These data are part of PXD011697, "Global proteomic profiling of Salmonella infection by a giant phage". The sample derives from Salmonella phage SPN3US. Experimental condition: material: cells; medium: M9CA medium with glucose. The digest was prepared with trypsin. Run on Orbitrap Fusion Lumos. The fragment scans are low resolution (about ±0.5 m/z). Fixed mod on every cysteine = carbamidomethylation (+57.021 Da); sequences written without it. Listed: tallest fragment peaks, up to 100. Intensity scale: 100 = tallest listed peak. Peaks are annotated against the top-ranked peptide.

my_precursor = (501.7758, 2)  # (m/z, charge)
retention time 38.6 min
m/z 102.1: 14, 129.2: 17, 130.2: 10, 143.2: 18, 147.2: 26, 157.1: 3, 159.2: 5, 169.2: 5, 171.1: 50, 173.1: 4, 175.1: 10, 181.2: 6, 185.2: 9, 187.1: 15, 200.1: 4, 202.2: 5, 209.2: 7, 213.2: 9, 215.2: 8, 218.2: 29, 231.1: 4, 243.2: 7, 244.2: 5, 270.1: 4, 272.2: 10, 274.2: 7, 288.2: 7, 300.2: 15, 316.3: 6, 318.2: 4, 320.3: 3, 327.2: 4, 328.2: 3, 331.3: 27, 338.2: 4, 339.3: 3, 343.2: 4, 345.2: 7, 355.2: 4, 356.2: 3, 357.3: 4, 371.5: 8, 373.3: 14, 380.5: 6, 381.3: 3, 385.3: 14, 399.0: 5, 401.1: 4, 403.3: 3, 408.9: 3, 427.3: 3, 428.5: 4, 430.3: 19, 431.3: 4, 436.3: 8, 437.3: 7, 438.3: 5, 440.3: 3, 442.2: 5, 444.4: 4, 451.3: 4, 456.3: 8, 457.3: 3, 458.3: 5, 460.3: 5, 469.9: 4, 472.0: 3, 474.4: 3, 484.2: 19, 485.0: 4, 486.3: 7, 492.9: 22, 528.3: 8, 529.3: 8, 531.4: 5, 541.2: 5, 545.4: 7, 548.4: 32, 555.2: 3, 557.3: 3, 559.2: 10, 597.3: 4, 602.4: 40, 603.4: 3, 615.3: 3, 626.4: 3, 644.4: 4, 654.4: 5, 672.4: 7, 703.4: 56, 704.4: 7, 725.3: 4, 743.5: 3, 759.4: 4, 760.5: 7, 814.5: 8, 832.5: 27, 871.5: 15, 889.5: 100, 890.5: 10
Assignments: [(129.2, "y1-H2O"), (143.2, "a2"), (147.2, "y1"), (171.1, "b2"), (200.1, "y2-H2O"), (218.2, "y2"), (272.2, "a3"), (300.2, "b3"), (331.3, "y3"), (373.3, "a4"), (430.3, "y4"), (431.3, "y4 iso1"), (440.3, "b5-H2O"), (458.3, "b5"), (492.9, "precursor-H2O 2+"), (528.3, "y5-NH3"), (555.2, "b6-H2O"), (602.4, "y6"), (603.4, "y6 iso1"), (654.4, "b7-H2O"), (672.4, "b7"), (703.4, "y7"), (704.4, "y7 iso1"), (814.5, "y8-H2O"), (832.5, "y8"), (871.5, "y9-H2O"), (889.5, "y9"), (890.5, "y9 iso1")]
Candidates, best first:
  LGETGDVIAK - very strong
Chemical formula: C43H75N11O16
Calculated mass: 1001.5393 Da
Precursor error: -2.3 ppm
Explained intensity: 56%